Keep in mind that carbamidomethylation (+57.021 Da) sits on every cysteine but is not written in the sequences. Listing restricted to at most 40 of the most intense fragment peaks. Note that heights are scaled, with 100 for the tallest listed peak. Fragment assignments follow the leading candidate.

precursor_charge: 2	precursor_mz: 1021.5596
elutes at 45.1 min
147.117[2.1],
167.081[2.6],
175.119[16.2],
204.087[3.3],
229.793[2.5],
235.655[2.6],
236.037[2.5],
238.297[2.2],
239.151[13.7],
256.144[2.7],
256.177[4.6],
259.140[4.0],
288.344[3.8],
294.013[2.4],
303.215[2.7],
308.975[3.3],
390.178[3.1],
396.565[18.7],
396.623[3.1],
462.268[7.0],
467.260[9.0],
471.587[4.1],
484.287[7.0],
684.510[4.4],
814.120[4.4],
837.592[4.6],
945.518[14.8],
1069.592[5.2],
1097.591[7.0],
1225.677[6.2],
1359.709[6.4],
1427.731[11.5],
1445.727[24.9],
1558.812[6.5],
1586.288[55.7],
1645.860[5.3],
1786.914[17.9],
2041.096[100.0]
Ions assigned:
- 175.119: y1
- 239.151: b2-NH3
- 256.177: b2
- 259.140: y2-NH3
- 462.268: y4
- 467.260: b4-NH3
- 484.287: b4
- 945.518: y8
- 1097.591: b10
- 1225.677: b11
- 1427.731: y13-H2O
- 1445.727: y13
- 1558.812: y14
- 1786.914: y16
Peptide: VRVEISGLNEQNQISVTR
Confidence in the match: 90%
Mods: none
Molecular formula: C85H148N28O30
Monoisotopic mass: 2041.0916 Da
Mass error: +6.4 ppm
Intensity explained: 38%
Bonds covered: 7 of 17
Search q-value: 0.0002
Observed mass: 2041.105 Da

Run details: This one is from Schistosoma mansoni. The sample: material: esophageal fragment; time: adult, 45 days after mouse infection. Enzyme: trypsin.